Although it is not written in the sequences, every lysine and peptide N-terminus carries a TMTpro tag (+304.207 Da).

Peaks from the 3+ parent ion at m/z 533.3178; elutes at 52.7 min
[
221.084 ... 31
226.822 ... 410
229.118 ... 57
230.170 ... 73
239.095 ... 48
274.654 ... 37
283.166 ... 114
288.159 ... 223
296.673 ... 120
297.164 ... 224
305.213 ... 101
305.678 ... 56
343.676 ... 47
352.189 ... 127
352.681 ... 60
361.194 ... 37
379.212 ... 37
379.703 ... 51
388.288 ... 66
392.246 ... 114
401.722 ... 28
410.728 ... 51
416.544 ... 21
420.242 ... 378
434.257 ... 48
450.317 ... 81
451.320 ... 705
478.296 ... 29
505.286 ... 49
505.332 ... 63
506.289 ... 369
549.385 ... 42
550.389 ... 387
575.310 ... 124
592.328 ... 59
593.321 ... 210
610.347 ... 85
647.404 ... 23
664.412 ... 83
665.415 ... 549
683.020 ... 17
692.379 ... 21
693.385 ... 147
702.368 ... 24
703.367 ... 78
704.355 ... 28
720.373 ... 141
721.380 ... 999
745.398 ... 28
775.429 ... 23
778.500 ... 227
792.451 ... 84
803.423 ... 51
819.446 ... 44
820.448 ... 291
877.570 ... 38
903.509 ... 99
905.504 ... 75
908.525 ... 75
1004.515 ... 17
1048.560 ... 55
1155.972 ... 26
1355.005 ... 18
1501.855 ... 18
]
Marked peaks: 451.320 = y1 +K; 550.389 = y2 +V; 665.415 = y3 +D; 778.500 = y4 +I; 877.570 = y5 +V; 392.246 = b1 +S; 506.289 = b2 +N; 593.321 = b3 +S; 721.380 = b4 +Q; 820.448 = b5 +V; 1048.560 = b7 +ID; 647.404 = y3-H2O; 575.310 = b3-H2O; 703.367 = b4-H2O; 704.355 = b4-NH3; 803.423 = b5-NH3; 478.296 = a2; 693.385 = a4; 792.451 = a5; 229.118 = int ID; 305.213 = intact tag
ID: SNSQVIDVK (confidence 99%)
PTMs: only the fixed ones | Explained intensity: 58% | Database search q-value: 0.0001 | Protein match: Molybdopterin oxidoreductase, iron-sulfur binding subunit (hmoA, Q6MML9)

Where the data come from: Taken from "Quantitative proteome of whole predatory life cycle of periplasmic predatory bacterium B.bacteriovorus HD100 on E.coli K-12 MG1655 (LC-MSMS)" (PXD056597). Sample: Bdellovibrio bacteriovorus HD100. The sample: strain: HD100 and K-12 MG1655; material: cell pellet; genotype: wild type; medium: Ca/HEPES buffer. The peptides result from digestion with trypsin. The mass spectrometer used for acquisition was Orbitrap Fusion Lumos.